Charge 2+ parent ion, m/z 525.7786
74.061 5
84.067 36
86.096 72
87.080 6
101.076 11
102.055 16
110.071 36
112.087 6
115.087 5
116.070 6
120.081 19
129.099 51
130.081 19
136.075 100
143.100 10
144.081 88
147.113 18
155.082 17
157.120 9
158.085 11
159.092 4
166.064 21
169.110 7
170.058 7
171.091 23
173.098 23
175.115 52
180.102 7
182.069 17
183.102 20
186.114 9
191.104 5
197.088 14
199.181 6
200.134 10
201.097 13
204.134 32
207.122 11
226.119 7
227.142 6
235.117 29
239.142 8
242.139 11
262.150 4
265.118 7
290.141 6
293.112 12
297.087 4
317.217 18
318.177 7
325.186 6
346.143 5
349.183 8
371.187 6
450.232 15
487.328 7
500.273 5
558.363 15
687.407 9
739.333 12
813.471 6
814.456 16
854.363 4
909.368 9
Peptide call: EAYEAGLIGK, probability 99%
Modifications: none; Molecular formula: C47H75N11O16; Calculated monoisotopic mass: 1049.5393 Da; Mass error: +3.2 ppm; Share of listed intensity explained: 27%; Cleavages seen: 6 of 9; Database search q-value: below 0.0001; Neutral mass: 1049.543 Da; Order taken from the database: E1-Y3, G6-L7
Labelled peaks: 86.096 -> imm. L/I | 102.055 -> a1 | 136.075 -> imm. Y | 147.113 -> y1 | 204.134 -> y2 | 317.217 -> y3 | 346.143 -> b3-H2O | 487.328 -> y5 | 558.363 -> y6 | 687.407 -> y7

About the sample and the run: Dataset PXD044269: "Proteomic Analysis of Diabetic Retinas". This one is from Mus musculus. The sample: strain: C57BL/6J; material: retina; extract: global proteome (no glycan enrichment). Proteins were digested with trypsin. MS/MS acquired on LTQ Orbitrap Velos.